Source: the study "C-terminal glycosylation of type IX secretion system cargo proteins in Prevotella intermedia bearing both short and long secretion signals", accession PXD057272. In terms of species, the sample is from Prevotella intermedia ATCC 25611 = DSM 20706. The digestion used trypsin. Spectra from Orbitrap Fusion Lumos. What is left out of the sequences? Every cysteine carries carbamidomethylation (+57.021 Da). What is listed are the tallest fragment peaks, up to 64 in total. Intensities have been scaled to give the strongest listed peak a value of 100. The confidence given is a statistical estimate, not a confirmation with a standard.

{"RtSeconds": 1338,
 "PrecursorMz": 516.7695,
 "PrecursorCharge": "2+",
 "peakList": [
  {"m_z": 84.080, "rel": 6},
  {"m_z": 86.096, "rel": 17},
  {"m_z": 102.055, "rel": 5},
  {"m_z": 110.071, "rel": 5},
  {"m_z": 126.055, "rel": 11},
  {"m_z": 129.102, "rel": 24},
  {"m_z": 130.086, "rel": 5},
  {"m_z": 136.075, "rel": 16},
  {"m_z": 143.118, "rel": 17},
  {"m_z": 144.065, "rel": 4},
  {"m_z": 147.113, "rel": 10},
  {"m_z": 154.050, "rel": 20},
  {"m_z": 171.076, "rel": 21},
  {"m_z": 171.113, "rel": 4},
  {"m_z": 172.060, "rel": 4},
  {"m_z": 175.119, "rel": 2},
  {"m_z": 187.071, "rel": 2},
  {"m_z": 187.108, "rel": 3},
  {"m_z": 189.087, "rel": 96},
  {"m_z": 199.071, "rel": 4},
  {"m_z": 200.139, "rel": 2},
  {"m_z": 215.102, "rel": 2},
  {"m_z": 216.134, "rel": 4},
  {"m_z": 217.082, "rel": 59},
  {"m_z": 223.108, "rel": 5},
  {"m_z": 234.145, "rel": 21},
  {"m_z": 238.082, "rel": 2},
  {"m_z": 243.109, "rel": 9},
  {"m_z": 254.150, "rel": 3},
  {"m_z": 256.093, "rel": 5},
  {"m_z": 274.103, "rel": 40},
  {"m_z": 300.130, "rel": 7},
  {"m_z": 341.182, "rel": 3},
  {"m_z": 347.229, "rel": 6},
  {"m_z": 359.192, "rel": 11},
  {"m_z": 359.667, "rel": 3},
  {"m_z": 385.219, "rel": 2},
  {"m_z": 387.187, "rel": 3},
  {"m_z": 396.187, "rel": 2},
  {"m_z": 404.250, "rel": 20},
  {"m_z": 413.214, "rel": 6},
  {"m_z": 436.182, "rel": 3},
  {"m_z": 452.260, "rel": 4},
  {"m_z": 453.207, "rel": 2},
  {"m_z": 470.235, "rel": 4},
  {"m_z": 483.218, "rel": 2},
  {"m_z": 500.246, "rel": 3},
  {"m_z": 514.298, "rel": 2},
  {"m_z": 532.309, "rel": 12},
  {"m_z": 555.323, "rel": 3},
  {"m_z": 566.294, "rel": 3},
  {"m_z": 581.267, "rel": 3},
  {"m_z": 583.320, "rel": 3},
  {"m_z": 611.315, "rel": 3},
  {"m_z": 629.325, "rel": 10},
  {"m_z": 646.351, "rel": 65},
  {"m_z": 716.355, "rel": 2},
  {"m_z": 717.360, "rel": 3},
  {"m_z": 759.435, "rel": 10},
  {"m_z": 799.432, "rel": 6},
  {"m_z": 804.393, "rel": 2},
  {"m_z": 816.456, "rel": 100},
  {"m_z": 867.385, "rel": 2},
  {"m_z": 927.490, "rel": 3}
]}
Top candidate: SEGINQGLSK (0.99)
Mods: none | Chemical formula: C42H73N13O17 | Calculated mass: 1031.5247 Da | Mass error: -0.3 ppm | Share of listed intensity explained: 80% | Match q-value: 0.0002 | Neutral mass: 1031.524 Da | Residues the ladder does not order: S1-E2
Fragment assignments: 147.113 (y1 +K) | 234.145 (y2 +S) | 347.229 (y3 +L) | 404.250 (y4 +G) | 532.309 (y5 +Q) | 646.351 (y6 +N) | 759.435 (y7 +I) | 816.456 (y8 +G) | 217.082 (b2 +SE) | 274.103 (b3 +G) | 387.187 (b4 +I) | 129.102 (y1-H2O) | 130.086 (y1-NH3) | 216.134 (y2-H2O) | 514.298 (y5-H2O) | 629.325 (y6-NH3) | 799.432 (y8-NH3) | 927.490 (y9-H2O) | 199.071 (b2-H2O) | 256.093 (b3-H2O) | 483.218 (b5-H2O) | 189.087 (a2) | 359.192 (a4) | 143.118 (internal GI-CO) | 171.113 (internal GI) | 187.071 (internal EG) | 243.109 (internal NQ) | 300.130 (internal NQG) | 413.214 (internal GINQ) | 84.080 (immonium K-NH3) | 86.096 (immonium L/I) | 102.055 (immonium E)